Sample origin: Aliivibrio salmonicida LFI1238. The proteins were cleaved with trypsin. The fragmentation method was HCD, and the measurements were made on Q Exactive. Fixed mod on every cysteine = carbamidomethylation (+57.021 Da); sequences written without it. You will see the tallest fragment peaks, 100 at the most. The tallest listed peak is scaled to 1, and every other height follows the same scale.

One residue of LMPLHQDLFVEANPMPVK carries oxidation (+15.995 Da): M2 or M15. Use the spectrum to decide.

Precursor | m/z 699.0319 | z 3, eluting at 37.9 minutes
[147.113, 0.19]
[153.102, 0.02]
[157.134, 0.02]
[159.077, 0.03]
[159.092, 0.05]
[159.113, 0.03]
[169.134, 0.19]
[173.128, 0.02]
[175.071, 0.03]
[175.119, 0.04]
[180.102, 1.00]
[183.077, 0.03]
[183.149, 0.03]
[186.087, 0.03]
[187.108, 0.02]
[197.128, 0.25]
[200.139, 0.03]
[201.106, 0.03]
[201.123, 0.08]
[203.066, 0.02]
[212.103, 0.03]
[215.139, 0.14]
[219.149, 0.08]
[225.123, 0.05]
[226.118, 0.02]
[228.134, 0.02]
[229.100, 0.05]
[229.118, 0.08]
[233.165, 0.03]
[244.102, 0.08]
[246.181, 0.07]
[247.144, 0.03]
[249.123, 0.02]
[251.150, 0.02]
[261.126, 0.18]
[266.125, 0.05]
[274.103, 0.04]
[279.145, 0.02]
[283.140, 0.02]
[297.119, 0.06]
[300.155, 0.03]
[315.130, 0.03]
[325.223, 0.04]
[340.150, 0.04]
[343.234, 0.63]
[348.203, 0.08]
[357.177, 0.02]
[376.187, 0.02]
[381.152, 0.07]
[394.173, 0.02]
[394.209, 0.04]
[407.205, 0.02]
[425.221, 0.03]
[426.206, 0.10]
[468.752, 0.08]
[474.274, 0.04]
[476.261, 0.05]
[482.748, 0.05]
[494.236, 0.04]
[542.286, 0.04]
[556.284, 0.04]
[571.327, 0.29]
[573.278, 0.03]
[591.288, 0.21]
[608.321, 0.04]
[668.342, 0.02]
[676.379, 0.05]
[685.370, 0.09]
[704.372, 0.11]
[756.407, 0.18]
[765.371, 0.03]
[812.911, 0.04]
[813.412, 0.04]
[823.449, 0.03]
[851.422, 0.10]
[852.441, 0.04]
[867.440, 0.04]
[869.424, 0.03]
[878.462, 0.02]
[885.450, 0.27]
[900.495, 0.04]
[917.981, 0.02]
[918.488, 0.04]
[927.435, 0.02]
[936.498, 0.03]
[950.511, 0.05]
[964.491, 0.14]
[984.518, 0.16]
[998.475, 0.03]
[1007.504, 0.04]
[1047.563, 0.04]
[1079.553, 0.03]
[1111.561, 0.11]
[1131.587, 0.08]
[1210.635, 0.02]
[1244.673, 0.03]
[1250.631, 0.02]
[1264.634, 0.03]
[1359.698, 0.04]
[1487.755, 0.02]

The site is M2, and the peptide is written LM[Oxidation]PLHQDLFVEANPMPVK. On the basis of y5 at 571.327, y7 at 756.407 and y8 at 885.450, the site that fits is M2, not M15.

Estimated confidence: confident
Ion assignments:
343.234,y3
571.327,y5
885.450,y8
197.128,b2-64
591.288,int(PLHQD)
147.113,y1
756.407,y7
261.126,b2
984.518,y9
964.491,b8
704.372,int(PLHQDL)
1111.561,b9
426.206,b7^2
685.370,y6
229.118,int(DL)
348.203,int(PLH)
219.149,int(FV-28)
201.123,int(DL-28)
1131.587,y10
246.181,y2
381.152,int(HQD)
297.119,int(EAN-18)
482.748,b8^2
266.125,int(HQ)
476.261,int(PLHQ)
229.100,int(PM)
474.274,y4
1047.563,b9-64
494.236,int(LHQD)
813.412,y14^2 isotope
867.440,y8-18
556.284,b9^2
608.321,b5
812.911,y14^2
918.488,y16^2 isotope
900.495,b8-64
1359.698,y12
325.223,y3-18
247.144,int(FV)
315.130,int(EAN)
425.221,int(PMPV)
186.087,int(AN)
201.106,int(PM-28)
212.103,int(NP)
936.498,a8
1244.673,y11
300.155,int(VEA)
283.140,int(ANP)
251.150,int(LH)
668.342,y6-17
376.187,int(DLF)
1487.755,y13
917.981,y16^2
1210.635,b10
357.177,int(QDL)